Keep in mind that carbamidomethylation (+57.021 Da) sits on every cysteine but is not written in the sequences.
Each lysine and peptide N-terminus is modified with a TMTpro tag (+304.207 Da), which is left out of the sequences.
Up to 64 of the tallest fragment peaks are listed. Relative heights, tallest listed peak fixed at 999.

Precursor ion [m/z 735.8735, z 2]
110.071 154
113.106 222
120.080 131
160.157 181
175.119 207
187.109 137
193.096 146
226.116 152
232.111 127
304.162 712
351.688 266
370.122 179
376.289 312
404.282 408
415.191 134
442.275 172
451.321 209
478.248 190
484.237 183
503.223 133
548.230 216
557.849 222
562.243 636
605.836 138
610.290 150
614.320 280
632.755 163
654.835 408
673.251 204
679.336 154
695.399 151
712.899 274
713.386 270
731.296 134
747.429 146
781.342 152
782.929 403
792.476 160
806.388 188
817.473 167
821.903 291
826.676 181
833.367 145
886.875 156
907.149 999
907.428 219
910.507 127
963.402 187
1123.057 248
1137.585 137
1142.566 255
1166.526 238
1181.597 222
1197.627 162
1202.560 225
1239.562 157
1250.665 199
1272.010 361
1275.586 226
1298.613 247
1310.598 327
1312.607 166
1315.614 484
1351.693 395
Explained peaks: 175.119 = y1 +R, 304.162 = y2 +E, 562.243 = y4 +EE, 833.367 = y7 +GVD, 404.282 = b1 +V, 695.399 = b4 +SFG, 415.191 = y3-H2O, 963.402 = y8-NH3, 376.289 = a1, 120.080 = imm. F
Possible sequences:
1. VSFGVDEEER (prob. 0.99)
Theoretical neutral mass: 1469.7323 Da | Precursor mass error: +0.1 ppm | Backbone bonds with an ion: 6 of 9 | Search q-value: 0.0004 | Taxon: Homo sapiens | Precursor neutral mass: 1469.732 Da

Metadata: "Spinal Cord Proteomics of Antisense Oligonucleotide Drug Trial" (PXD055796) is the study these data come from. The sample was sourced from Homo sapiens. Sample details: run type: fraction series; material: spinal cord tissue; extract: high-pH reversed-phase peptide fraction; fraction: 49. Cleavage enzyme: trypsin. MS instrument: Orbitrap Astral | fragmentation: HCD.